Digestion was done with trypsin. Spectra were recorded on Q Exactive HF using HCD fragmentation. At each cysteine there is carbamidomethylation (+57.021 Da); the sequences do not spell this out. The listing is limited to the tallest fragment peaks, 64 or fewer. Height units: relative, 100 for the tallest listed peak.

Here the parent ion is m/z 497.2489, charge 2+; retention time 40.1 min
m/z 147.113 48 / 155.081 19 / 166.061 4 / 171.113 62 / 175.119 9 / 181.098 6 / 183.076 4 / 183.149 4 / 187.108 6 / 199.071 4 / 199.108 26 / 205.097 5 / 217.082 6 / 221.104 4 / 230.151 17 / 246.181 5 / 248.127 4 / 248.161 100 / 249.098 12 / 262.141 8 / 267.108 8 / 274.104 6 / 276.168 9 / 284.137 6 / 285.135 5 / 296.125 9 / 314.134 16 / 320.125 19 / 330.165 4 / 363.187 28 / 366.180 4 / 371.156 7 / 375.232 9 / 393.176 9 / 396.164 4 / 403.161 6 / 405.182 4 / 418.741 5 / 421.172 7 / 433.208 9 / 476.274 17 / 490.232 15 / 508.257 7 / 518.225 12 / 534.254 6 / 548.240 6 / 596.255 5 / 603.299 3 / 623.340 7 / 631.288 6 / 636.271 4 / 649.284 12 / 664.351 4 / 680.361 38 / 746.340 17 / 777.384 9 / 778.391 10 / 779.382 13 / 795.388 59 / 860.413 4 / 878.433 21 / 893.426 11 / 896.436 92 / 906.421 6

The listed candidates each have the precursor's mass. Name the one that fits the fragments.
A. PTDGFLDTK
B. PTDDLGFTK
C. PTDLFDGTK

The answer is A.

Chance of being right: 0.99
Labelled peaks:
147.113 → y1
171.113 → a2
181.098 → b2-H2O
199.071 → internal TD-H2O
199.108 → b2
205.097 → internal GF
217.082 → internal TD
230.151 → y2-H2O
248.161 → y2
274.104 → internal TDG
296.125 → b3-H2O
314.134 → b3
320.125 → internal DGF
330.165 → internal LDT
363.187 → y3
371.156 → b4
421.172 → internal TDGF
433.208 → internal DGFL
476.274 → y4
490.232 → a5
518.225 → b5
623.340 → y5
680.361 → y6
746.340 → b7
777.384 → y7-H2O
795.388 → y7
878.433 → y8-H2O
896.436 → y8